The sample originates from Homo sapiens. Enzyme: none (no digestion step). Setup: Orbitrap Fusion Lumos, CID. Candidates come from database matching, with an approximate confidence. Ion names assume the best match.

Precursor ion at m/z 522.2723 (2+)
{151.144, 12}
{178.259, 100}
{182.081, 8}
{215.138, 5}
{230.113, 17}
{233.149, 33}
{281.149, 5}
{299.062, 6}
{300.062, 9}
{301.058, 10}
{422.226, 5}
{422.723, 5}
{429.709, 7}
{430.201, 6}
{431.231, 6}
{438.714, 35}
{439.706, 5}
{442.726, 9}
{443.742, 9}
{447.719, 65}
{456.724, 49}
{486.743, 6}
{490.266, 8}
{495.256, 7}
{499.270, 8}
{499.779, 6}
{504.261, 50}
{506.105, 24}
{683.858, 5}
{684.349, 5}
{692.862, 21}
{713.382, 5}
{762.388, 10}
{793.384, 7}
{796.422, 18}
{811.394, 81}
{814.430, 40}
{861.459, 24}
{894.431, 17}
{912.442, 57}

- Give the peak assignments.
  y2-H2O: 215.138
b2: 230.113
y2: 233.149
b8-H2O++: 447.719
b8++: 456.724
y6: 713.382
b7-H2O: 793.384
y7-H2O: 796.422
b7: 811.394
y7: 814.430
b8-H2O: 894.431
b8: 912.442

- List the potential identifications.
  TQTTHELTI, 0.99

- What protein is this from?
  Poly(rC)-binding protein 1 (PCBP1, Q15365), residues 278 to 286.

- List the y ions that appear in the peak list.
  y2, y6 and y7.

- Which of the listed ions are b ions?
  b2, b7 and b8.